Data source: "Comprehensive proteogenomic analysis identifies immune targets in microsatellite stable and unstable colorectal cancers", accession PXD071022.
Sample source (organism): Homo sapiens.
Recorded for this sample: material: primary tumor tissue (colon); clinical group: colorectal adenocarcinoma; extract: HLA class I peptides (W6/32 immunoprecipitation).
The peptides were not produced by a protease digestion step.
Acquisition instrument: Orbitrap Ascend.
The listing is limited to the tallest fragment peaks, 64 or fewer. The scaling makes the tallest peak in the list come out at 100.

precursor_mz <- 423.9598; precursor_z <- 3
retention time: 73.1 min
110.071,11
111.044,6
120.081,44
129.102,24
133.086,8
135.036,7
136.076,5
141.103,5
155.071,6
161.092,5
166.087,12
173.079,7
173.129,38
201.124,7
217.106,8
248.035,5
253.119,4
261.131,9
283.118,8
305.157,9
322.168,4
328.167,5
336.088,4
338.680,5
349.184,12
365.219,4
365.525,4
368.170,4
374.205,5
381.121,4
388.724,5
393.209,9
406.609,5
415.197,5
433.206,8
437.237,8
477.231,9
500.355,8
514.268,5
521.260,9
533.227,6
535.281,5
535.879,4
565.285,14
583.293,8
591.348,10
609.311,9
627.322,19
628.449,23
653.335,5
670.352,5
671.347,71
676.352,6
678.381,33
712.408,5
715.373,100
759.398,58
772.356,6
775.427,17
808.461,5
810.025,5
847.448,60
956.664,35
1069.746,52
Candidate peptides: {"TVISLKKLIVR": "90%"}
Intensity explained: 18% | Backbone bonds with an ion: 4 of 10 | Source protein: A-kinase anchor protein 13 (AKAP13, Q12802) | Species: Homo sapiens | Measured neutral mass: 1268.858 Da
Peaks accounted for:
| m/z | ion |
|---|---|
| 500.36 | y4 |
| 628.45 | y5 |
| 956.66 | y8 |
| 1069.75 | y9 |
| 201.12 | b2 |
| 173.13 | a2 |